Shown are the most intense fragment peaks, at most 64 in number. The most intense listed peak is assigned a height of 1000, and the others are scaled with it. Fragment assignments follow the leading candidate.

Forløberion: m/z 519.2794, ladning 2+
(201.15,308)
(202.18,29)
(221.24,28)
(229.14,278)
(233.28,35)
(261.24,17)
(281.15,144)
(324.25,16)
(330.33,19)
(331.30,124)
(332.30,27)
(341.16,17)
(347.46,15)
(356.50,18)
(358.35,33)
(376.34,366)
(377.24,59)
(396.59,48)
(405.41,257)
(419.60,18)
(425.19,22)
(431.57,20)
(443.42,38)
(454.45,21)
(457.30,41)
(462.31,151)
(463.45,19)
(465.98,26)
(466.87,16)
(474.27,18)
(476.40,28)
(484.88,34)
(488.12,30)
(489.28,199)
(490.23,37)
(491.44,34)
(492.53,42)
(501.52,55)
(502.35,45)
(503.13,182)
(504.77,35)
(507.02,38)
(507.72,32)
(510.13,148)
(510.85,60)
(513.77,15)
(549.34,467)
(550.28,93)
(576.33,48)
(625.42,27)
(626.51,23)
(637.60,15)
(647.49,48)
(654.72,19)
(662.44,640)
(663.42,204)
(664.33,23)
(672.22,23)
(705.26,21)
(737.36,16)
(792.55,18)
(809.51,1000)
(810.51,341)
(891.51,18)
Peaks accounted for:
| m/z | ion |
|---|---|
| 462.31 | y4 |
| 549.34 | y5 +S |
| 662.44 | y6 +L |
| 809.51 | y7 +F |
| 405.41 | y7^2 |
| 229.14 | b2 +DL |
| 376.34 | b3 +F |
| 489.28 | b4 +L |
| 576.33 | b5 +S |
| 891.51 | b8 +DTV |
| 358.35 | b3-18 |
| 201.15 | a2 |
| 510.13 | parent-18^2 |
| 377.24 | b3 M+1 |
| 463.45 | y4 M+1 |
| 490.23 | b4 M+1 |
| 550.28 | y5 M+1 |
| 663.42 | y6 M+1 |
| 810.51 | y7 M+1 |
Best candidate: DLFLSDTVK (confidence 99%)
Modifications: none; Theoretical neutral mass: 1036.5441 Da; Error: +0.2 ppm; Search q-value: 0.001; Stretches of unproven order: D1-L2, D6-V8

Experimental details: The study covers Bathymodiolus thermophilus and Bathymodiolus azoricus. Experimental condition: material: gill tissue. The peptides result from digestion with trypsin. The fragment scans are low resolution (about ±0.5 m/z).